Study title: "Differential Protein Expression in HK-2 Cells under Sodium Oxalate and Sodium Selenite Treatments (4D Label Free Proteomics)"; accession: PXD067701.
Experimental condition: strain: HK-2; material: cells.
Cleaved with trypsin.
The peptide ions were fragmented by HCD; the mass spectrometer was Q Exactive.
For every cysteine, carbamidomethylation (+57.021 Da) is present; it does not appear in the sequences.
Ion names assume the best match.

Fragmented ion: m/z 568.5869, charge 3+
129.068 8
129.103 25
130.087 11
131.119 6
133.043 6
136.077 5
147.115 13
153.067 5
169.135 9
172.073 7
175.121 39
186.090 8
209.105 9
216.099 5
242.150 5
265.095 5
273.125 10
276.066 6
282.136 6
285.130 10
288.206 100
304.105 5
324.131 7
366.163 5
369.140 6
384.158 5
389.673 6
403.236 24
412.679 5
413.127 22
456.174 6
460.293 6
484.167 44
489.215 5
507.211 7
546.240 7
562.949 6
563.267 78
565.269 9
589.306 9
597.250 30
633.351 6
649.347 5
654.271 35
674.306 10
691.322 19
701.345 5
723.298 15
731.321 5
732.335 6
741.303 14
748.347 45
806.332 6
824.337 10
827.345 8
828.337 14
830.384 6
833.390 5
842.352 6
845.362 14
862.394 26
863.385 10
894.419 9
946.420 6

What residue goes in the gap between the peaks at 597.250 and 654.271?
Subtraction gives 57.021, which matches the residue mass of glycine (G) (57.021).

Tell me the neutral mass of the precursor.
1702.739 Da, calculated as (m/z − 1.00728) × 3.

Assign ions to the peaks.
C(cam) immonium 133.043 | int NG 172.073 | y1 175.121 | int GQ 186.090 | int HA 209.105 | int TN 216.099 | int ALG 242.150 | b2 276.066 | y4(2+) 282.136 | y2 288.206 | y6-17(2+) 366.163 | y3 403.236 | b8-18(2+) 412.679 | b3 413.127 | b4 484.167 | b10(2+) 507.211 | y4-17 546.240 | y4 563.267 | b5 597.250 | b6 654.271 | y5-17 674.306 | y5 691.322 | b7-18 723.298 | y6-17 731.321 | b7 741.303 | y6 748.347 | b8-18 824.337 | b8 842.352 | y7-17 845.362 | y7 862.394 | y8-17 946.420

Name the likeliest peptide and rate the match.
1. DCHALGSTNGQCDIR | near certain, 99%

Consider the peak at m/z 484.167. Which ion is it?
The ion b4 gives the peak at m/z 484.167; it corresponds to the first 4 residues (DCHA), charge 1+.

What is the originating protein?
Laminin subunit gamma-1 (LAMC1, P11047), residues 936 to 950.

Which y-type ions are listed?
y1, y2, y3, y4, y5, y6 and y7.

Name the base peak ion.
m/z 288.206 is assigned as y2, that is, the last 2 residues (IR), charge 1+.